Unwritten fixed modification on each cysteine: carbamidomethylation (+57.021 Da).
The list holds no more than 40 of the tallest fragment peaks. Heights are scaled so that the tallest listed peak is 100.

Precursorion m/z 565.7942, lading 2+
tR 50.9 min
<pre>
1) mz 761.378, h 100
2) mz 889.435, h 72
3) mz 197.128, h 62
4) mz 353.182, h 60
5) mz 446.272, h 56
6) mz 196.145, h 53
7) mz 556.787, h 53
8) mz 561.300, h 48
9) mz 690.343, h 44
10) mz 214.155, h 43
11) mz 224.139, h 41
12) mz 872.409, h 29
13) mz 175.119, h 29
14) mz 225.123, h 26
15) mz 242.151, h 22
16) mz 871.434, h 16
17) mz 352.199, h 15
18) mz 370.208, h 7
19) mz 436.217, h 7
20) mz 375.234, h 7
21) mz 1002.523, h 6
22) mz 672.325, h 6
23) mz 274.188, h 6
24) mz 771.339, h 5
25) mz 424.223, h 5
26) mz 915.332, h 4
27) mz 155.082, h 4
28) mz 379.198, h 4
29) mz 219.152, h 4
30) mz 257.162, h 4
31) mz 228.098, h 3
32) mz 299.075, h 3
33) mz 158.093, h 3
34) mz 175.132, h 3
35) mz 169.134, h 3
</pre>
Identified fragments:
* 175.119 = y(1)
* 274.188 = y(2)
* 375.234 = y(3)
* 446.272 = y(4)
* 561.300 = y(5)
* 690.343 = y(6)
* 761.378 = y(7)
* 889.435 = y(8)
* 1002.523 = y(9)
* 242.151 = b(2)
* 370.208 = b(3)
* 158.093 = y(1)-17
* 257.162 = y(2)-17
* 672.325 = y(6)-18
* 871.434 = y(8)-18
* 872.409 = y(8)-17
* 436.217 = y(8)-18^2
* 224.139 = b(2)-18
* 225.123 = b(2)-17
* 352.199 = b(3)-18
* 353.182 = b(3)-17
* 424.223 = b(4)-17
* 214.155 = a(2)
* 556.787 = precursor-18^2
Suggested sequence: QLQAEDATVR
Certainty: 0.99
Theoretical neutral mass: 1129.5728 Da
Cleavages seen: 9 of 9

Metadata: Sample details: organism: Trichodesmium; material: colonies of mixed morphology; setting: open ocean surface, subtropical Atlantic; extract: SDS protein extract, tryptic digest. Digestion: trypsin. The instrument in this experiment was Q Exactive HF.